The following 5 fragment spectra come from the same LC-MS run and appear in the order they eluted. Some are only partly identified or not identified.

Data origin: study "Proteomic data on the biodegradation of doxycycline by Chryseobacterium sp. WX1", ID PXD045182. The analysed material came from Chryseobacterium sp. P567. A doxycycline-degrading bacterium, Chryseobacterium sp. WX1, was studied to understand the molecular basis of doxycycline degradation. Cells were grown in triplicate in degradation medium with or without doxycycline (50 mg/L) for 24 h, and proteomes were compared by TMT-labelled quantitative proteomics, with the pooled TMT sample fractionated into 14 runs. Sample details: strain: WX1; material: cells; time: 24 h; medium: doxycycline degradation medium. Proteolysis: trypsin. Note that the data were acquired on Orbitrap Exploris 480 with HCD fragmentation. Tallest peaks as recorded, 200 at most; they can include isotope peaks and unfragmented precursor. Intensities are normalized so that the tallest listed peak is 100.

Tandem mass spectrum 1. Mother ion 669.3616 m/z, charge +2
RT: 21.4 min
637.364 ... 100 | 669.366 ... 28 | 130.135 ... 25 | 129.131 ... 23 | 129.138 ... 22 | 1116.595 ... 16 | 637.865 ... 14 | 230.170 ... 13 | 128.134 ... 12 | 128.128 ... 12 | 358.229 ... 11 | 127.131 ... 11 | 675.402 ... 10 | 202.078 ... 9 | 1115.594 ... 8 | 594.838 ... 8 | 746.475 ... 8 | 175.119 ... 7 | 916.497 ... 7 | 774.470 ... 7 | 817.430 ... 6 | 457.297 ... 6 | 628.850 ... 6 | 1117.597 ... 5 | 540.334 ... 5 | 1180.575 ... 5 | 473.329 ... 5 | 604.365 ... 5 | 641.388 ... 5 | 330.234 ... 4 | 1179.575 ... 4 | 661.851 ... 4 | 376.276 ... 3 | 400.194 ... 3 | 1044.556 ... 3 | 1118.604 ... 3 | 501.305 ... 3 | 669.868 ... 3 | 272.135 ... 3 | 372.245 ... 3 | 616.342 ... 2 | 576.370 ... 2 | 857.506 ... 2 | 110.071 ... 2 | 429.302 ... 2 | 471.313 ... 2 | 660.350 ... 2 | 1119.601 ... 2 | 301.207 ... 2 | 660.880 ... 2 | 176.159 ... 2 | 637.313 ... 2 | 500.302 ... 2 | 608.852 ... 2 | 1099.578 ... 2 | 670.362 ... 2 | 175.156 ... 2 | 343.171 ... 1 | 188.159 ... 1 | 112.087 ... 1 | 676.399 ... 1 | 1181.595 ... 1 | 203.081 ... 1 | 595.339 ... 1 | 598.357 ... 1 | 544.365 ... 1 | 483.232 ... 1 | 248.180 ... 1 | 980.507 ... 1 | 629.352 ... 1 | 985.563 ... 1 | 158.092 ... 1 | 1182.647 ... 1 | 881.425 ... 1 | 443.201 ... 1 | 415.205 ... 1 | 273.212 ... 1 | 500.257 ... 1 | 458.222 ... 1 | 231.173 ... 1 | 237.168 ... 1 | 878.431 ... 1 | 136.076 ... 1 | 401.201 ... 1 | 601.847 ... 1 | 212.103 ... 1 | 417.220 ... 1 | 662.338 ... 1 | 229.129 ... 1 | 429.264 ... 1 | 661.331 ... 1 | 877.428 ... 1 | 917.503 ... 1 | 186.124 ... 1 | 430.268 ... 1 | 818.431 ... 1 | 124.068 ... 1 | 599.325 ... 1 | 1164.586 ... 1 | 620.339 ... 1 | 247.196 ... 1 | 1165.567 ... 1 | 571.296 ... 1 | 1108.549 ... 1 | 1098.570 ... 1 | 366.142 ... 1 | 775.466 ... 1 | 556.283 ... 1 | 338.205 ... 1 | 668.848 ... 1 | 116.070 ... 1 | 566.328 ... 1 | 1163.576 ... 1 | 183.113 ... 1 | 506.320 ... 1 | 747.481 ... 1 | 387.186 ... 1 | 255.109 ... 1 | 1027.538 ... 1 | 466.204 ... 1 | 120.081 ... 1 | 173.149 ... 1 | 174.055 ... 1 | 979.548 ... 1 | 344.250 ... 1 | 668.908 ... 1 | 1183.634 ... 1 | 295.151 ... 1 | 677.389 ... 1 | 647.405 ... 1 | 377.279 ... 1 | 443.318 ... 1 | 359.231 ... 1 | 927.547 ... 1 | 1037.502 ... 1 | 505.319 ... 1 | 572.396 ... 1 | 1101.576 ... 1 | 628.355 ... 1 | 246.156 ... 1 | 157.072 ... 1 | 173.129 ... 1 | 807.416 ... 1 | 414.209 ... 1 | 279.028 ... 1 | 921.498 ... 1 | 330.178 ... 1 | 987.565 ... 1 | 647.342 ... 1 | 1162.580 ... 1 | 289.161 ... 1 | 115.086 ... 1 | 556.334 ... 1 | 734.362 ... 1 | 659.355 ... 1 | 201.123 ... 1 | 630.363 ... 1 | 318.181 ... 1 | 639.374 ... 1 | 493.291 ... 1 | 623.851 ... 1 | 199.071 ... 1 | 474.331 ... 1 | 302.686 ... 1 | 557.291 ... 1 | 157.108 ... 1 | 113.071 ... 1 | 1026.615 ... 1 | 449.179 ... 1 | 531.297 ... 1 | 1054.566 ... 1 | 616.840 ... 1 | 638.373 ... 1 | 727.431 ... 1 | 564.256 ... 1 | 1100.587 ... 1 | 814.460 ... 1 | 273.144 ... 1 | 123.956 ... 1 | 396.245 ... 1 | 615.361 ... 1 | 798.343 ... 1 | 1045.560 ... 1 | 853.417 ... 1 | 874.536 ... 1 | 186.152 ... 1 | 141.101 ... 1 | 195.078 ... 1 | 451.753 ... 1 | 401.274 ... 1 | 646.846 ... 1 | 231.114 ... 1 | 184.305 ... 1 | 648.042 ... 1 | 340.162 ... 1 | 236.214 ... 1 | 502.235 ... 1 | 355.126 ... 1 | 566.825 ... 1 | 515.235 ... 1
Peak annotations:
ion	m/z
imm R-NH3	112.087
imm F	120.081
reporter ion	127.131
reporter ion	128.128
reporter ion	128.134
reporter ion	129.131
reporter ion	129.138
reporter ion	130.135
y1-H2O+	157.108
y1-NH3+	158.092
y1+	175.119
tag ion	230.170
tag ion isotope	231.173
y2-NH3+	272.135
y2+	289.161
int. VFA	318.181
a1+	330.234
b1+	358.229
b1+ isotope	359.231
y3-NH3+	400.194
y3-NH3+ isotope	401.201
y3+	417.220
a2+	429.302
b2+	457.297
y4-CH4SO+	500.257
y4+	564.256
a3+	576.370
y5-CH4SO+	599.325
b3+	604.365
precursor-CH4SO++	637.364
precursor-CH4SO++ isotope	637.865
precursor-CH4SO++ 2nd isotope	638.373
a4+	647.405
precursor++	669.366
precursor++ isotope	669.868
y6-CH4SO+	670.362
b4+	675.402
y6+	734.362
a5+	746.475
a5+ isotope	747.481
b5+	774.470
b5+ isotope	775.466
y7-CH4SO+	817.430
y7-CH4SO+ isotope	818.431
b6-CH4SO+	857.506
y7+	881.425
y8-CH4SO+	916.497
y8-CH4SO+ isotope	917.503
b6+	921.498
b7-CH4SO+	985.563
Putative peptide: [TMT6plex]-QVFAVM[Oxidation]QNR, likely, 80%; else something else, unlikely, 20%

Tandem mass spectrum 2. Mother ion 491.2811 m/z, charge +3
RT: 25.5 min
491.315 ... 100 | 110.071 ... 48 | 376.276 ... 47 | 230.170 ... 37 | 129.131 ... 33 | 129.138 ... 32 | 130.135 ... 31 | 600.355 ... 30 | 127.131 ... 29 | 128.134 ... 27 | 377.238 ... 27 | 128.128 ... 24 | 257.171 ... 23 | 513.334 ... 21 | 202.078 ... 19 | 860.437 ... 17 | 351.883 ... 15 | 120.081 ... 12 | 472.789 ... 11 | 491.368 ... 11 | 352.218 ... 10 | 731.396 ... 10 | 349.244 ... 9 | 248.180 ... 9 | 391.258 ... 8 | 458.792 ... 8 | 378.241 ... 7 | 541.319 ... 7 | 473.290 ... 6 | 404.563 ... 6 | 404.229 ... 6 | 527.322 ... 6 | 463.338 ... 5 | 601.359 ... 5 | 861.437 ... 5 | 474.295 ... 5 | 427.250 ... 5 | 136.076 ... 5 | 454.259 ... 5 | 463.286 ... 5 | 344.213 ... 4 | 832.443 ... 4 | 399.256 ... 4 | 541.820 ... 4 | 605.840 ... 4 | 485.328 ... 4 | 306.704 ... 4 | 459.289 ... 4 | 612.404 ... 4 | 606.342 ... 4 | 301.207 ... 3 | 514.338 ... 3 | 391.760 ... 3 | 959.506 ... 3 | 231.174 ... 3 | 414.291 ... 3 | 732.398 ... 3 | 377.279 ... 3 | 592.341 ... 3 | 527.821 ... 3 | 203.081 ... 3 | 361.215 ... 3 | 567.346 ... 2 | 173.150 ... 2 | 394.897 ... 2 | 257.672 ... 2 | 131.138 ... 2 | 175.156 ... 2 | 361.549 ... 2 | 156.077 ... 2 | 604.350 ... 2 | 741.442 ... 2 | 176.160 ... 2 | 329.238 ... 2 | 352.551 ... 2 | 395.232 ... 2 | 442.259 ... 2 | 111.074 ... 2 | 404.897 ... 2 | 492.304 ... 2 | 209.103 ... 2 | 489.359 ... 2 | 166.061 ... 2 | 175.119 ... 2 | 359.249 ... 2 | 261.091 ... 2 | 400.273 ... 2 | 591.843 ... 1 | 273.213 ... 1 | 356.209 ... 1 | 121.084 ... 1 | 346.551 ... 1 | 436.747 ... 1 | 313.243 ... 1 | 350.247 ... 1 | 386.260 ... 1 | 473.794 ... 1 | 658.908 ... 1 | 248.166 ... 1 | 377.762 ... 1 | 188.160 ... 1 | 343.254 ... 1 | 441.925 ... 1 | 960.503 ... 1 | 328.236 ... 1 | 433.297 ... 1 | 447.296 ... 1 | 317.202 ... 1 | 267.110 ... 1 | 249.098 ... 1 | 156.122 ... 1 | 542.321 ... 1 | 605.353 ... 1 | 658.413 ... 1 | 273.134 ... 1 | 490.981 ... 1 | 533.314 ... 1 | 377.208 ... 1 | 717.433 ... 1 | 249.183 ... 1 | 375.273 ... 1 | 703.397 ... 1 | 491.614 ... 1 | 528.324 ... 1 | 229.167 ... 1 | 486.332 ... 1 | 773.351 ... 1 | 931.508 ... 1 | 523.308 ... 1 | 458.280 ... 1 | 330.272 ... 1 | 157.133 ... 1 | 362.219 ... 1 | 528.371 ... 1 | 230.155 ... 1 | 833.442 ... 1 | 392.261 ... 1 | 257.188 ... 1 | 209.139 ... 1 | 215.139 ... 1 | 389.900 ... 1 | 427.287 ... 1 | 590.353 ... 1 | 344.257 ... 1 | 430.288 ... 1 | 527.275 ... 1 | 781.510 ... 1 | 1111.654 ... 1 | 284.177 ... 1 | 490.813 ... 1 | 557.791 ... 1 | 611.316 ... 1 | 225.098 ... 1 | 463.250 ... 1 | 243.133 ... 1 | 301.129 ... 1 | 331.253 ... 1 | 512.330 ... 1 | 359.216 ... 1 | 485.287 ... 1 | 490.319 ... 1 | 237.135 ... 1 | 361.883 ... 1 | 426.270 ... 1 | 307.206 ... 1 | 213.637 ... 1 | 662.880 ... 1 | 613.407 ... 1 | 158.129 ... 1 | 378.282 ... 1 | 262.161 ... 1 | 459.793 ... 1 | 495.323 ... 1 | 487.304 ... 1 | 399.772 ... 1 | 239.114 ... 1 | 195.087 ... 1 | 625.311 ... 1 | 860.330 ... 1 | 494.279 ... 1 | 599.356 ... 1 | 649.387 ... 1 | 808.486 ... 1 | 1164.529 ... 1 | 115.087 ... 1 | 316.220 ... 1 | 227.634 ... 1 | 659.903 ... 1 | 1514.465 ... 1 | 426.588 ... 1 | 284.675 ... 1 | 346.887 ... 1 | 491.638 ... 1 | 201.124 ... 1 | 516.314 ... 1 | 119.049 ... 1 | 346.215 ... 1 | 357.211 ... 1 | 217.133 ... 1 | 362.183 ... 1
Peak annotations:
ion	m/z
imm H	110.071
imm H isotope	111.074
reporter ion	127.131
reporter ion	128.128
reporter ion	128.134
reporter ion	129.131
reporter ion	129.138
reporter ion	130.135
reporter ion	131.138
int. VH-CO	209.139
tag ion	230.170
tag ion isotope	231.174
int. VH	237.135
y2++	257.171
y2++ isotope	257.672
int. ME	261.091
a1+	273.213
b1+	301.207
y3++	306.704
y3++ isotope	307.206
y1-NH3+	359.249
y1+	376.276
y1+ isotope	377.279
y1+ 2nd isotope	378.282
b2+	414.291
y5++	436.747
b3+	485.328
b3+ isotope	486.332
y2-H2O+	495.323
y2+	513.334
y2+ isotope	514.338
b4+	600.355
b4+ isotope	601.359
y3+	612.404
y3+ isotope	613.407
a5+	703.397
b5+	731.396
b5+ isotope	732.398
y4+	741.442
a6+	832.443
a6+ isotope	833.442
b6+	860.437
b6+ isotope	861.437
a7+	931.508
b7+	959.506
b7+ isotope	960.503
Putative peptide: [TMT6plex]-ALADMEVHK[TMT6plex], probable, 95%
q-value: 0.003

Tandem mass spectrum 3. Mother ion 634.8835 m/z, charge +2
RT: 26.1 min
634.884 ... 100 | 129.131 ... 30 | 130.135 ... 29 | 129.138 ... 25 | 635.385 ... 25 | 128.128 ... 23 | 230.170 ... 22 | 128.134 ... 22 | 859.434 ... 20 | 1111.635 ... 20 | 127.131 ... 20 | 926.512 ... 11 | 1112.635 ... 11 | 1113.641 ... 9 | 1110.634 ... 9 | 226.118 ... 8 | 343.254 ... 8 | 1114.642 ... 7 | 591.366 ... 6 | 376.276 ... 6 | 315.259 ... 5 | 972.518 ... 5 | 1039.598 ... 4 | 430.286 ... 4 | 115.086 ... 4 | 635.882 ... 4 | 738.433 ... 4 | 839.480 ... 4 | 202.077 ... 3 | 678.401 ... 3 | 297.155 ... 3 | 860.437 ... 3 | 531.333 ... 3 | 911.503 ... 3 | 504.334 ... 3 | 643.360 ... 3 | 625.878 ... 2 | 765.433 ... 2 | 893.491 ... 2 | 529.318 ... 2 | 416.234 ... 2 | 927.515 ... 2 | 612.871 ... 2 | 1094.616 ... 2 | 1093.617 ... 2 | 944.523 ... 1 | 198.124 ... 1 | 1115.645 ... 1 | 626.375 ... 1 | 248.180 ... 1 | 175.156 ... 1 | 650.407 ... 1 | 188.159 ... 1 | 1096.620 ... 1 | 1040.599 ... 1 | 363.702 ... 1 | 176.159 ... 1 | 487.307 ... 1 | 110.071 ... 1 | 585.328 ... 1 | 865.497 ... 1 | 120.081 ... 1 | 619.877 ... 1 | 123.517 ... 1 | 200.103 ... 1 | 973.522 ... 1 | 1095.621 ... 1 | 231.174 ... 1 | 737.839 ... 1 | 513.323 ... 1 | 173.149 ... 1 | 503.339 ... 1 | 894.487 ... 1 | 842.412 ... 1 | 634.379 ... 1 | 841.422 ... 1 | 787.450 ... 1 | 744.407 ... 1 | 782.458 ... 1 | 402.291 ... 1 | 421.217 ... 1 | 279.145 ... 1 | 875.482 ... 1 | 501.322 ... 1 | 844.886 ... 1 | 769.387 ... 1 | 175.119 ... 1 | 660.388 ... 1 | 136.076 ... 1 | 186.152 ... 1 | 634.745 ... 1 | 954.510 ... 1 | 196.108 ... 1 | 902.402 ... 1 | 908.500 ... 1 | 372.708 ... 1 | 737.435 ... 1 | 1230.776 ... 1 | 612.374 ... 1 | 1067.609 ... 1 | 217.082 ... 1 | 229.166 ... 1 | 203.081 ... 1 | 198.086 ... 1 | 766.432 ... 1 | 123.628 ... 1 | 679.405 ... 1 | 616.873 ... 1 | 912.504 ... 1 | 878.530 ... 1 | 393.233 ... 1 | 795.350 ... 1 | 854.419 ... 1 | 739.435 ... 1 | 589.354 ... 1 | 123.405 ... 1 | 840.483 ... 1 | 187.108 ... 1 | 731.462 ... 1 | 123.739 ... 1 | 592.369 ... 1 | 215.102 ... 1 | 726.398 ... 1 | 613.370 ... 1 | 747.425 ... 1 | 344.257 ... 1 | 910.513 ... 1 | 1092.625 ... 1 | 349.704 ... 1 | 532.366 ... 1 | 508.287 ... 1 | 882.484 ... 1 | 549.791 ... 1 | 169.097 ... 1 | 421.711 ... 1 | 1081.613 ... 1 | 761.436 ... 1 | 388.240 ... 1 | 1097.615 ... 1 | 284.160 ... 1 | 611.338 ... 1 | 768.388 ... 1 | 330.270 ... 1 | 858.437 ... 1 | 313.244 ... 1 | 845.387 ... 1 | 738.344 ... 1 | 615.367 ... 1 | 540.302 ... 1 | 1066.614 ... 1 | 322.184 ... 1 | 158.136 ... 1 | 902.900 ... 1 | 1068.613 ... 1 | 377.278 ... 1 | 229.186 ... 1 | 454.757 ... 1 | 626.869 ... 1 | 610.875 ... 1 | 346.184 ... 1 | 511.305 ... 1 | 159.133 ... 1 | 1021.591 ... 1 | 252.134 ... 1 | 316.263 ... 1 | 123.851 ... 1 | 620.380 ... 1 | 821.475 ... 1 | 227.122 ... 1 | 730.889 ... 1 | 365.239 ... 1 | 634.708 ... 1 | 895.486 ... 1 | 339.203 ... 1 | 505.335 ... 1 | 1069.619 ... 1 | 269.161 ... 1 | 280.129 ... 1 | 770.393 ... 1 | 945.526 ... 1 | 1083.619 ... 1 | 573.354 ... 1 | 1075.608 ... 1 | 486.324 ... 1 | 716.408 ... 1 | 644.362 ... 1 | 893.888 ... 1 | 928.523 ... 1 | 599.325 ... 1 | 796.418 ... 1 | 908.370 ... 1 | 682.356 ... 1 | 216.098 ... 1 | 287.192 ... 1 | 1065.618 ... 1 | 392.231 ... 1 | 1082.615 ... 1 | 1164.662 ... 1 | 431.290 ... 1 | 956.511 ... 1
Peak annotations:
ion	m/z
imm F	120.081
reporter ion	127.131
reporter ion	128.128
reporter ion	128.134
reporter ion	129.131
reporter ion	129.138
reporter ion	130.135
tag ion	230.170
tag ion isotope	231.174
a1+	315.259
a1+ isotope	316.263
b1+	343.254
b1+ isotope	344.257
y1+	376.276
y1+ isotope	377.278
a2+	402.291
b2+	430.286
b2+ isotope	431.290
y6-H2O++	454.757
y2-H2O+	486.324
y2-NH3+	487.307
a3+	503.339
y2+	504.334
y2+ isotope	505.335
b3-H2O+	513.323
b3+	531.333
y3-H2O+	573.354
y3+	591.366
y3+ isotope	592.369
precursor-H2O++	625.878
precursor-H2O++ isotope	626.375
precursor++	634.884
precursor++ isotope	635.385
precursor++ 2nd isotope	635.882
a4+	650.407
b4-H2O+	660.388
b4+	678.401
b4+ isotope	679.405
a5+	737.435
y4+	738.433
y4+ isotope	739.435
b5-H2O+	747.425
b5+	765.433
b5+ isotope	766.432
y5-H2O+	821.475
y5+	839.480
y5+ isotope	840.483
a6+	865.497
b6-H2O+	875.482
b6+	893.491
b6+ isotope	894.487
b6+ 2nd isotope	895.486
y6-H2O+	908.500
y6+	926.512
y6+ isotope	927.515
y6+ 2nd isotope	928.523
Putative peptide: [TMT6plex]-LSTFSQK[TMT6plex], probable, 95%
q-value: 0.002

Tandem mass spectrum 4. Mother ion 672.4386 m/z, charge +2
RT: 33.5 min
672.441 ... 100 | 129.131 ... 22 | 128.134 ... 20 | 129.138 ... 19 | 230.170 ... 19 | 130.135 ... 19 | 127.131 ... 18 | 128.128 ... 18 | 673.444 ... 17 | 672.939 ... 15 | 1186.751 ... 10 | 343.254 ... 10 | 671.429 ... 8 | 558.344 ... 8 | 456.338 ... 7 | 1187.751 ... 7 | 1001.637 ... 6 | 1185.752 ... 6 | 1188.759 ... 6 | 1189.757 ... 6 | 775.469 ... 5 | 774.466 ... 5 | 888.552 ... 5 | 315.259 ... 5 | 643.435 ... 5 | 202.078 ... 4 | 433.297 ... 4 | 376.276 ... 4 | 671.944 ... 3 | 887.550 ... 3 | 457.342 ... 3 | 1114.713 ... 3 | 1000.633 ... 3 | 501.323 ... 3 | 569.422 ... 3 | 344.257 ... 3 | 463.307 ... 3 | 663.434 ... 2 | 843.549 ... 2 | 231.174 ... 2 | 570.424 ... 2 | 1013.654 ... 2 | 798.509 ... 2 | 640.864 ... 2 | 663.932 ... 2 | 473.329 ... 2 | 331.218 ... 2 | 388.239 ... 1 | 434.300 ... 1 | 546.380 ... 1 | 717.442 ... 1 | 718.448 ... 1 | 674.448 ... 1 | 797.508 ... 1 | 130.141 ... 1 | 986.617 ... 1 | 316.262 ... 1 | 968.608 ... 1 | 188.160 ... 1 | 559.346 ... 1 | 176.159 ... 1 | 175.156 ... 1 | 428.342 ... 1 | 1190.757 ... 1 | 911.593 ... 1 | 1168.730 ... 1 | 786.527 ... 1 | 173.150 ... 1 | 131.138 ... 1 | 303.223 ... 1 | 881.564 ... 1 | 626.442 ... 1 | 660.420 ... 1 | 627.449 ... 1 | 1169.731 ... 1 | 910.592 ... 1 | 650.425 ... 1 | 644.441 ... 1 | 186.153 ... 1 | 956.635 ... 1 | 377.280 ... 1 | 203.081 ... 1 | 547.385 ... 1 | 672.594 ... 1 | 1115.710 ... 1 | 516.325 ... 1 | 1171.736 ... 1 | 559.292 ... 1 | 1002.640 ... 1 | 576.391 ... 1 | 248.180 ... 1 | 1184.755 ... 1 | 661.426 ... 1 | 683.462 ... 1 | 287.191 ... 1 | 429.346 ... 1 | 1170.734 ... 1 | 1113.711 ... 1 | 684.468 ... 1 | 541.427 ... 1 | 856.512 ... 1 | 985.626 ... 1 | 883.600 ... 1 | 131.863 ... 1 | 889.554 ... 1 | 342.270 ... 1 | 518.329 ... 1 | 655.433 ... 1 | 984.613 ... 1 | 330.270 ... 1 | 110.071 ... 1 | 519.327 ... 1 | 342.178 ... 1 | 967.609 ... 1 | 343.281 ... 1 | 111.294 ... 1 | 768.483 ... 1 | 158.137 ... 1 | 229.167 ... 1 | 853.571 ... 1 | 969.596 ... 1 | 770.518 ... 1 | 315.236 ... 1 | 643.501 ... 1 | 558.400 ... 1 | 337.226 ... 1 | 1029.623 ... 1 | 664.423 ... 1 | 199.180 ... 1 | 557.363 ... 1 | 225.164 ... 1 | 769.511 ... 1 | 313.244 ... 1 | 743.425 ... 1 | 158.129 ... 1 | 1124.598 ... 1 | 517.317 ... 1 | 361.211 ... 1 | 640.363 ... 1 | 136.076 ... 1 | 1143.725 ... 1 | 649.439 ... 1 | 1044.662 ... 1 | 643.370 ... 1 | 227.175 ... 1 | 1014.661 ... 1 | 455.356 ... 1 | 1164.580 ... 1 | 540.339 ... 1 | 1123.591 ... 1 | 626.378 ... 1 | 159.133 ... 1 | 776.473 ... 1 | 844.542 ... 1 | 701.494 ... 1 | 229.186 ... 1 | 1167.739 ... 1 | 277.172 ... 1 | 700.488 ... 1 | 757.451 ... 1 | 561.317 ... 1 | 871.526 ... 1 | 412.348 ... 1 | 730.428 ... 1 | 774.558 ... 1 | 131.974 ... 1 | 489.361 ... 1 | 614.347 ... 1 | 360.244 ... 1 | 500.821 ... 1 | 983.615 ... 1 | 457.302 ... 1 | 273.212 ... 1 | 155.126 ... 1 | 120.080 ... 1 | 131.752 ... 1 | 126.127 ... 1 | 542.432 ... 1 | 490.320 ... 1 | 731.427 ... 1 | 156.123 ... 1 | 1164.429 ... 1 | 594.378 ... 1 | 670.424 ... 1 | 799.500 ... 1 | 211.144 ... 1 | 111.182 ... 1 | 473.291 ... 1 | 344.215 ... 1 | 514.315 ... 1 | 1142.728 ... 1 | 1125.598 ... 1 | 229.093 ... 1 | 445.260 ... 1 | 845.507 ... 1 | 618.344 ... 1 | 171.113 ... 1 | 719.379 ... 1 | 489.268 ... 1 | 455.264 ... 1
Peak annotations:
ion	m/z
reporter ion	126.127
reporter ion	127.131
reporter ion	128.128
reporter ion	128.134
reporter ion	129.131
reporter ion	129.138
reporter ion	130.135
reporter ion	130.141
reporter ion	131.138
tag ion	230.170
tag ion isotope	231.174
a1+	303.223
b1+	331.218
y4++	337.226
a2+	360.244
y1+	376.276
y1+ isotope	377.280
b2+	388.239
y2+	463.307
a3+	473.329
b3+	501.323
b4-H2O+	540.339
b4+	558.344
b4+ isotope	559.346
y3+	576.391
y4-H2O+	655.433
precursor-H2O++	663.434
precursor-H2O++ isotope	663.932
b6+	768.483
y5+	786.527
y6+	843.549
a7+	853.571
b7+	881.564
y7+	956.635
y8+	1013.654
y8+ isotope	1014.661
Putative peptide: [TMT6plex]-TGLGIPLSK[TMT6plex], confident, 98%
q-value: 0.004

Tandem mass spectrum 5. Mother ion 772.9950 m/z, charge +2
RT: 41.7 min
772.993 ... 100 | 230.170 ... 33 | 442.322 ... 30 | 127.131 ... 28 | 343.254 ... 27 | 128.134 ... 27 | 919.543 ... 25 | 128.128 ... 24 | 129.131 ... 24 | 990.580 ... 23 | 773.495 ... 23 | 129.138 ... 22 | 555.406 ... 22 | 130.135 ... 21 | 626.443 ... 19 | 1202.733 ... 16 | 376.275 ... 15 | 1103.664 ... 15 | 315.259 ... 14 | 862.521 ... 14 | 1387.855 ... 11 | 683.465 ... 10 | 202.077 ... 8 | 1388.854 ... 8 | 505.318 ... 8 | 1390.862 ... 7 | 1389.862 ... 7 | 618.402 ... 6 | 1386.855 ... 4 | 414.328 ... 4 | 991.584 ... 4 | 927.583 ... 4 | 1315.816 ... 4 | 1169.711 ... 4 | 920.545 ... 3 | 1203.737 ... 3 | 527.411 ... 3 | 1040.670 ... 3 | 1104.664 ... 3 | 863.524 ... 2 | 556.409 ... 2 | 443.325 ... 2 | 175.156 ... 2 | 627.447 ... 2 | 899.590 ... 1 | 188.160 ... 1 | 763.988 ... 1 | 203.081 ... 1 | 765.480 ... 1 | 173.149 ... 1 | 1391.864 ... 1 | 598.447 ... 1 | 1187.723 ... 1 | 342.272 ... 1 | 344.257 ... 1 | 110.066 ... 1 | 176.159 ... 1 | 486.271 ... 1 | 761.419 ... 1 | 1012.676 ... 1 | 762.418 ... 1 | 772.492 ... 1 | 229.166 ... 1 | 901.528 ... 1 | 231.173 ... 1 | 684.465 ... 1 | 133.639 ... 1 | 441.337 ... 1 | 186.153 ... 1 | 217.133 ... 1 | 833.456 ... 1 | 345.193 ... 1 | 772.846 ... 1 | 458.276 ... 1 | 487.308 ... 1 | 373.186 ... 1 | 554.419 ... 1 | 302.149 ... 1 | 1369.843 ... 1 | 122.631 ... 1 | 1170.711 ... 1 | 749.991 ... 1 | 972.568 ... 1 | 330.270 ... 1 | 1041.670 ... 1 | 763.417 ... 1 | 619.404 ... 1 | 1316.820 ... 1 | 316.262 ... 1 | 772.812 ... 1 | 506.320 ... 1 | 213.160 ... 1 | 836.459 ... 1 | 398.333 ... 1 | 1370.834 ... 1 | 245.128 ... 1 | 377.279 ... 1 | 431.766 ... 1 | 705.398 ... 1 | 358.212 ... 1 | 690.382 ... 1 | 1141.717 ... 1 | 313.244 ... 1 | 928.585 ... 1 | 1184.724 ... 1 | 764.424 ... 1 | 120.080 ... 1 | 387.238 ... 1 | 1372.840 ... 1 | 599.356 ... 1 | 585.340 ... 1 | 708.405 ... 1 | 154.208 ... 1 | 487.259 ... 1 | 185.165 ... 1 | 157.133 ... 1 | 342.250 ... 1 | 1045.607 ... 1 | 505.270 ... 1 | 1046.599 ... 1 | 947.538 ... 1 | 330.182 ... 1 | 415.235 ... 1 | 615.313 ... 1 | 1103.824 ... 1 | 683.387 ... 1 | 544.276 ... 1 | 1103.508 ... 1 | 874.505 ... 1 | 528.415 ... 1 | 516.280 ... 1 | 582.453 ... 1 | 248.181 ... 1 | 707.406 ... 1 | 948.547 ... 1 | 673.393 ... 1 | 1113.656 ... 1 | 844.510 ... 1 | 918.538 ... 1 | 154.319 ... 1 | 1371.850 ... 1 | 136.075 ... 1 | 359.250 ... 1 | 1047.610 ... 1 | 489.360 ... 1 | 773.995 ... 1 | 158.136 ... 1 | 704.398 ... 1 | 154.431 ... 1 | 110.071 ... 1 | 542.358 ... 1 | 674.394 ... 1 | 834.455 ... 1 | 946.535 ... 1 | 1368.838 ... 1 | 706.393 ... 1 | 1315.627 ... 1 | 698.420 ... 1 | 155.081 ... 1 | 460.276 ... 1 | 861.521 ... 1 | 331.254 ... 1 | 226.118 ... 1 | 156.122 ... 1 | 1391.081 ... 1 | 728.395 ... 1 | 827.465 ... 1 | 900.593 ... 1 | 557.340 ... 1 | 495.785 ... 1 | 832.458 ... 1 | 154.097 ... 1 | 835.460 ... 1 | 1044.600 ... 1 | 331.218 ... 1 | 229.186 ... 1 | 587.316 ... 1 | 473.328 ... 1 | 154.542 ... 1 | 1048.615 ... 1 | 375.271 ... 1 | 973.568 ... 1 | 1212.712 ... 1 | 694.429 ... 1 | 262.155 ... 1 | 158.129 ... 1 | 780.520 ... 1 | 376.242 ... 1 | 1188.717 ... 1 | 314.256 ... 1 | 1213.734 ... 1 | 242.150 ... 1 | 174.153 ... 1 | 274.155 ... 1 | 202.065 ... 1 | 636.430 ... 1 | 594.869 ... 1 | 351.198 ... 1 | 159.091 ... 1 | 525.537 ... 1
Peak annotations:
ion	m/z
imm F	120.080
reporter ion	127.131
reporter ion	128.128
reporter ion	128.134
reporter ion	129.131
reporter ion	129.138
reporter ion	130.135
int. GP	155.081
int. VI-CO	185.165
int. VI	213.160
int. PF-CO	217.133
int. AGP	226.118
tag ion	230.170
tag ion isotope	231.173
int. IAG	242.150
int. PF	245.128
int. GPF	302.149
a1+	315.259
a1+ isotope	316.262
b1+	343.254
b1+ isotope	344.257
int. PFL	358.212
y1-NH3+	359.250
int. AGPF	373.186
y1+	376.275
y1+ isotope	377.279
a2+	414.328
int. GPFL	415.235
y5++	431.766
b2+	442.322
b2+ isotope	443.325
y6++	460.276
y2-H2O+	487.308
y2+	505.318
y2+ isotope	506.320
a3+	527.411
a3+ isotope	528.415
b3+	555.406
b3+ isotope	556.409
a4+	598.447
y3+	618.402
y3+ isotope	619.404
b4+	626.443
b4+ isotope	627.447
b5+	683.465
b5+ isotope	684.465
precursor-H2O++	763.988
precursor++	772.993
precursor++ isotope	773.495
precursor++ 2nd isotope	773.995
b6+	780.520
y5-H2O+	844.510
y5+	862.521
y5+ isotope	863.524
a7+	899.590
a7+ isotope	900.593
y6-H2O+	901.528
y6+	919.543
y6+ isotope	920.545
b7+	927.583
b7+ isotope	928.585
y7-H2O+	972.568
y7-H2O+ isotope	973.568
y7+	990.580
y7+ isotope	991.584
a8+	1012.676
b8+	1040.670
b8+ isotope	1041.670
y8+	1103.664
y8+ isotope	1104.664
a9+	1141.717
b9+	1169.711
b9+ isotope	1170.711
y9-H2O+	1184.724
y9+	1202.733
y9+ isotope	1203.737
Putative peptide: [TMT6plex]-IVIAGPFLEK[TMT6plex], likely, 65%; else [TMT6plex]-IIVAGPFLEK[TMT6plex], unlikely, 10%; else something else, unlikely, 25%